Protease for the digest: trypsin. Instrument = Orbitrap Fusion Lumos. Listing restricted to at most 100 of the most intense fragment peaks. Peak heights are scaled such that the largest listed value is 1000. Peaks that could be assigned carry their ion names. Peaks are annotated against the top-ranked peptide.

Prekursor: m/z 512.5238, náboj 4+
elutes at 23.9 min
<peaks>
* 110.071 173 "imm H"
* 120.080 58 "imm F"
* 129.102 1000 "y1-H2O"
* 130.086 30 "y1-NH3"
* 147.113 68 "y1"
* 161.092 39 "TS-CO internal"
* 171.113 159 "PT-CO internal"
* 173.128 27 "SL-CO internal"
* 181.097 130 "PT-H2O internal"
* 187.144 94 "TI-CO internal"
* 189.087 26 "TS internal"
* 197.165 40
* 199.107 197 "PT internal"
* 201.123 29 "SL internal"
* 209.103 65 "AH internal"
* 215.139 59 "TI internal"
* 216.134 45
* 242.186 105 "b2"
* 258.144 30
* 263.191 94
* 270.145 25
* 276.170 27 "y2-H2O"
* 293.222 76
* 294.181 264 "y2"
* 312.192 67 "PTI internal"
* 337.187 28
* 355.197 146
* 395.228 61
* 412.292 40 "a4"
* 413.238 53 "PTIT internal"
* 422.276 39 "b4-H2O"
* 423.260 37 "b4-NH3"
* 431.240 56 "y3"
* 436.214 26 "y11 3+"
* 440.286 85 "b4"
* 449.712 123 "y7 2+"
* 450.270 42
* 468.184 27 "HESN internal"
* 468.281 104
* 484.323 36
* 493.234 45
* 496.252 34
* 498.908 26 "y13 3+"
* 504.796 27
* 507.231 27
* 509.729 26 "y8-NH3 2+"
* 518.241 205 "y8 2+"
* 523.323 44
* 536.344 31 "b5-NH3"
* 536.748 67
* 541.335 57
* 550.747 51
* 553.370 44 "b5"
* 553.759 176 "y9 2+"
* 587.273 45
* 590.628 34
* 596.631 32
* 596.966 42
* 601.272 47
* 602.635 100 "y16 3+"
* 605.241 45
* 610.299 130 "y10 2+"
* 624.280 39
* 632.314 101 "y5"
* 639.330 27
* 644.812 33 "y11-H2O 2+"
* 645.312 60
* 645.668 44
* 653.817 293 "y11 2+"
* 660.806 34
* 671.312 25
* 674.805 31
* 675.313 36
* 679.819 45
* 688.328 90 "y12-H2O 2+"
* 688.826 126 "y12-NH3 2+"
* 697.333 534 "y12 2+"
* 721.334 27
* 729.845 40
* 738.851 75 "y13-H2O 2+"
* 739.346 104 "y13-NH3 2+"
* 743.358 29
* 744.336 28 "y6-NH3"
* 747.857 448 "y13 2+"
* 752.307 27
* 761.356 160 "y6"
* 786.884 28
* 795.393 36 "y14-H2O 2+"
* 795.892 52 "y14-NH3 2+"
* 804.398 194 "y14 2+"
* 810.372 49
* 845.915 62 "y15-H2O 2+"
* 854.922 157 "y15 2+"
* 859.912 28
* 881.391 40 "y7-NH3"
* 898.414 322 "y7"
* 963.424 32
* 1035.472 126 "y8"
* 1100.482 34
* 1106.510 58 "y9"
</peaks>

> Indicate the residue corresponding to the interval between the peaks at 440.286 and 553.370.
Delta = 113.084; match: leucine or isoleucine (L/I) (residue mass 113.084).

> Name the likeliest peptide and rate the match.
IKPTITSSLAHHESNHFK
Confidence: firm

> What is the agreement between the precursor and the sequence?
Calc. m/z 512.5234, error +0.7 ppm.